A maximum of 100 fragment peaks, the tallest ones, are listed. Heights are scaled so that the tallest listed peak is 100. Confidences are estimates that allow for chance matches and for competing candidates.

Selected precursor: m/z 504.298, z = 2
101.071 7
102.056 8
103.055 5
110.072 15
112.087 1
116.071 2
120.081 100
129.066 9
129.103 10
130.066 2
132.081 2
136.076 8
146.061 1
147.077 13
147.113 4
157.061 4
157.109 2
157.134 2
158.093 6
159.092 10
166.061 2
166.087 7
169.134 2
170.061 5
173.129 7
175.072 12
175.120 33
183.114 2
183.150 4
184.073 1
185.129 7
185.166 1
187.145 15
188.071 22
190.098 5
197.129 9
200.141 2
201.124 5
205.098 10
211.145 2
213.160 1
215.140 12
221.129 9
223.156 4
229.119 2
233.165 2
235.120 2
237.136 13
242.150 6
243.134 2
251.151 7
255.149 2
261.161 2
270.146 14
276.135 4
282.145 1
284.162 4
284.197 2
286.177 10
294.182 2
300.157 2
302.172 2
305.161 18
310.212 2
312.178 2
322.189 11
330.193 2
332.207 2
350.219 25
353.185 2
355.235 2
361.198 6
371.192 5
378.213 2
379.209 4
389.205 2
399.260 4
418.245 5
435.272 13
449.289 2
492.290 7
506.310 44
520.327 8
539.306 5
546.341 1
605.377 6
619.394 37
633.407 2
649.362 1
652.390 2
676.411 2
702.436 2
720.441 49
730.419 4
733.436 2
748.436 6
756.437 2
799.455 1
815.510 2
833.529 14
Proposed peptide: SSLTLAIFR
Conf.: 0.50
Other contenders: SSLTLALFR (confidence 0.50)
The I/L forms fit the peaks equally well.
Fragment matches (first sequence): imm F 120.08 | y6+ 720.44 | y4+ 506.31 | y5+ 619.39 | y1+ 175.12 | y2-NH3+ 305.16 | internal LT-CO 187.15 | y7+ 833.53 | b3-H2O+ 270.15 | a2+ 147.08 | y3+ 435.27 | internal LT 215.14 | b2+ 175.07 | y2+ 322.19 | internal TLA 286.18 | internal LT-H2O 197.13 | internal LA 185.13 | internal SL-CO 173.13 | y1-NH3+ 158.09 | y3-NH3+ 418.25 | b4-H2O+ 371.19 | internal SL 201.12 | b2-H2O+ 157.06 | internal LTLA 399.26 | internal SLT-H2O 284.16 | internal IF 261.16 | internal LA-CO 157.13 | internal IF-CO 233.17 | y1-H2O+ 157.11 | internal SLT 302.17 | b4+ 389.21 | y7-H2O+ 815.51 | internal SL-H2O 183.11 | y6-H2O+ 702.44 | imm R-NH3 112.09

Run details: The material is from Neurospora crassa. Sample details: strain: FGSC 2489; genotype: wild type; medium: Vogel's salts, pre-grown on 2% sucrose; treatment: cellobiose; dose: 0.5%; time: 2 minute. Digestion: trypsin. Instrument of acquisition: Q Exactive.